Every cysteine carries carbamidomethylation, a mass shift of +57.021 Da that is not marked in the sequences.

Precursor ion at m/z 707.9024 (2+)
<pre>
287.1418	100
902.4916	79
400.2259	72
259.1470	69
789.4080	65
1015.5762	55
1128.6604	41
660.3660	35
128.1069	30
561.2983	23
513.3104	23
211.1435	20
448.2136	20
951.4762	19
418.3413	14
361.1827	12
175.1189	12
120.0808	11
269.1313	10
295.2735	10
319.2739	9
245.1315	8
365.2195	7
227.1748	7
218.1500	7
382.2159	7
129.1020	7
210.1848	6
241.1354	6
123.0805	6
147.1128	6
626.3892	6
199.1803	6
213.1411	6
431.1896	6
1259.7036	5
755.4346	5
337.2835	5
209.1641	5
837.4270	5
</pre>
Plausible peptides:
* (ac)-LMLLLEVISGER, probability 0.80
* something else, probability 0.20
Measured neutral mass: 1413.790 Da
Fragment assignments: 287.1418 (b2), 902.4916 (y8), 400.2259 (b3), 259.1470 (a2), 789.4080 (y7), 1015.5762 (y9), 1128.6604 (y10), 660.3660 (y6), 128.1069 (a1), 561.2983 (y5), 513.3104 (b4), 448.2136 (y4), 361.1827 (y3), 175.1189 (y1), 269.1313 (b2-H2O), 245.1315 (internal ML), 227.1748 (internal LL), 382.2159 (b3-H2O), 626.3892 (b5), 199.1803 (internal LL-CO), 431.1896 (y4-NH3), 1259.7036 (y11), 755.4346 (b6)

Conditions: Sample organism: Mus musculus. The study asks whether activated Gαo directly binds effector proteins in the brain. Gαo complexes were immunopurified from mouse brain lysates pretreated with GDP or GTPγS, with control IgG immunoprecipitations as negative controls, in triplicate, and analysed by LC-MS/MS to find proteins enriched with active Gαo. Proteins were cut into peptides with trypsin. MS instrument: Q Exactive Plus | fragmentation: HCD.